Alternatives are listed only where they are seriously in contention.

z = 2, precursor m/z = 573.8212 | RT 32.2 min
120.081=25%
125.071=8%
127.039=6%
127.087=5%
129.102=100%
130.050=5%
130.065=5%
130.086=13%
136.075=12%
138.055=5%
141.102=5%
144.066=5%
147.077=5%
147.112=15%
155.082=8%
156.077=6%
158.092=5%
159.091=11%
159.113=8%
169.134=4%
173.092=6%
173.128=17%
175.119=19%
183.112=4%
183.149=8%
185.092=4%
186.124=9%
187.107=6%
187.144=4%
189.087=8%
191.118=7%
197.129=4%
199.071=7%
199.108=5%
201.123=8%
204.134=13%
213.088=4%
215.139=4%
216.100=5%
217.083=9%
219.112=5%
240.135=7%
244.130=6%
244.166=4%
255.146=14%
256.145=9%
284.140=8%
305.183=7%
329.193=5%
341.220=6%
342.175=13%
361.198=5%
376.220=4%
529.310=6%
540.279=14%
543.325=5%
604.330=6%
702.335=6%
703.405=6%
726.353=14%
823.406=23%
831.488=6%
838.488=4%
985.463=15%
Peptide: DTVKVDIATGK (confidence 99%)
Formula: C49H87N13O18 | Precursor error: -1.2 ppm | Matched intensity: 34% | Bonds covered: 8 of 10 | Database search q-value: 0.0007 | Peptide ends: one end was not made by the enzyme | Stretches of unproven order: D1-T2, D6-I7
Ions assigned:
147.112: y(1)
204.134: y(2)
305.183: y(3)
376.220: y(4)
604.330: y(6)
703.405: y(7)
831.488: y(8)
217.083: b(2)
129.102: y(1)-18
130.086: y(1)-17
186.124: y(2)-18
187.107: y(2)-17
199.071: b(2)-18
189.087: a(2)

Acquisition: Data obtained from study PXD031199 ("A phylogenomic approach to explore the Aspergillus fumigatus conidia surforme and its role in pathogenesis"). The sample: material: conidial surface peptides (trypsin shaving); medium: potato dextrose agar. Proteins were proteolysed with trypsin. These spectra were measured on Q Exactive HF.